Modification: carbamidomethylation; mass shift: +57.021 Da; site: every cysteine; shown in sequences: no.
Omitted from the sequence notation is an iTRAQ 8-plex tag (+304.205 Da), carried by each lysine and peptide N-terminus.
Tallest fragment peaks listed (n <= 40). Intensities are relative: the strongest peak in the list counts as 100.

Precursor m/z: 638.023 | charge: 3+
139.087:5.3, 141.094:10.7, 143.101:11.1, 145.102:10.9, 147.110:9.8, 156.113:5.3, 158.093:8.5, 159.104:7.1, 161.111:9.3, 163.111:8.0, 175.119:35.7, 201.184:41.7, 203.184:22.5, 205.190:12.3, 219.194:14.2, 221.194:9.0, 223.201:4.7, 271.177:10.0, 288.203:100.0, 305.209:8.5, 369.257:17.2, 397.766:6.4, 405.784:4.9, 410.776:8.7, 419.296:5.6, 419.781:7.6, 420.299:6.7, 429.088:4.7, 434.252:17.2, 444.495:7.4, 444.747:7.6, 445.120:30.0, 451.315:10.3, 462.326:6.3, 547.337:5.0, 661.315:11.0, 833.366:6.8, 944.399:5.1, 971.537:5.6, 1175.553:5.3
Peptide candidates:
- KTIQGDEEDLR - 0.99
Modified residues: only the fixed ones
Elemental formula: C67[13C]14H138N22[15N]2O28
Bond coverage: 6 of 10
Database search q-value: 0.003
Source protein: Alpha-soluble NSF attachment protein (Napa, P54921)
Precursor neutral mass: 1911.047 Da
Stretches of unproven order: I3-Q4, G5-D6, E7-D9
Peak assignments:
158.093 y1-NH3
175.119 y1
271.177 y2-NH3
288.203 y2
305.209 tag ion
369.257 b1^2+
410.776 b2-H2O^2+
419.781 b2^2+
661.315 y5
833.366 y7
944.399 y8-NH3
1175.553 y10

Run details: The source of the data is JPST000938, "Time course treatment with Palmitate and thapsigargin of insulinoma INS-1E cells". The sample under study is from Rattus rattus. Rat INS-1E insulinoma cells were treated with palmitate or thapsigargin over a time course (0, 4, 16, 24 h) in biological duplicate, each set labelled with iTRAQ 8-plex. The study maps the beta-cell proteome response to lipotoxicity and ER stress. Sample details: material: INS-1E insulinoma cells; strain: INS-1E. The proteins were cleaved with trypsin. Instrument = LTQ Orbitrap Velos; fragmentation = HCD.